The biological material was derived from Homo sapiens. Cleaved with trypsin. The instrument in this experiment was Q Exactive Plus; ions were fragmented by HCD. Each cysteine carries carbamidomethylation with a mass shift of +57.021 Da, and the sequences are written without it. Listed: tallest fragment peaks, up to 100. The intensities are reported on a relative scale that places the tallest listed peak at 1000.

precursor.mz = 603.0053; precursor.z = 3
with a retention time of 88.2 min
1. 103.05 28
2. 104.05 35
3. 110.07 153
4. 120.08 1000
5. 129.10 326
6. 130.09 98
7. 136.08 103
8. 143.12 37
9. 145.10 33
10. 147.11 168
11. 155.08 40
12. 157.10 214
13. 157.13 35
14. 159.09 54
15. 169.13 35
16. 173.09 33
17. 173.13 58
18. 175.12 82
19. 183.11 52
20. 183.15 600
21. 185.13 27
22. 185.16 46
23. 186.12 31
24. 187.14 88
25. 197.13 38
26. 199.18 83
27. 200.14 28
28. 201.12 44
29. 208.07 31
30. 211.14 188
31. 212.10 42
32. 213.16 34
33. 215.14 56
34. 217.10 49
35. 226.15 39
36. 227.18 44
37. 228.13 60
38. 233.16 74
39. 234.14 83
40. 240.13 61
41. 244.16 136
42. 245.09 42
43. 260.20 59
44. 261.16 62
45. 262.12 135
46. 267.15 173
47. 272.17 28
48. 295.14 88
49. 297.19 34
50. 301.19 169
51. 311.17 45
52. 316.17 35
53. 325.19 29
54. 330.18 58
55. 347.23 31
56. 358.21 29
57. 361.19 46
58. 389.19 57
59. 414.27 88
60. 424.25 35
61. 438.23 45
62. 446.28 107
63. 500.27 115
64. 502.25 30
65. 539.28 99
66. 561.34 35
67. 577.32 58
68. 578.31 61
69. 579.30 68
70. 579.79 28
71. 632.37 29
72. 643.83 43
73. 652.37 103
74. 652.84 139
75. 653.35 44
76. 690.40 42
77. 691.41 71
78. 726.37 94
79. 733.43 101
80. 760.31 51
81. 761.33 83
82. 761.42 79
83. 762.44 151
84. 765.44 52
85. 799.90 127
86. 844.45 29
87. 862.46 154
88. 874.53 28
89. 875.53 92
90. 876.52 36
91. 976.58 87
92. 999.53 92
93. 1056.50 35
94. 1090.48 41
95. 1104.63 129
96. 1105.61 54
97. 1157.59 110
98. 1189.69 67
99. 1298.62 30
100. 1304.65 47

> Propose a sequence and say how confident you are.
1. FNVEKPLDVLLTSGFK (confidence 99%)

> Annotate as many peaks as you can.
[(147.11, "y1"), (438.23, "y4"), (539.28, "y5"), (652.37, "y6"), (765.44, "y7"), (1189.69, "y11"), (262.12, "b2"), (361.19, "b3"), (578.31, "b10(2+)"), (129.10, "y1-H2O"), (130.09, "y1-NH3"), (424.25, "y8-NH3(2+)"), (245.09, "b2-NH3"), (120.08, "F immonium")]
Further peaks fit a co-eluting peptide: VGATLALMWLK [z=2] - b2 157.10, b3 228.13, y2 260.20, y3 446.28, y4 577.32, y5 690.40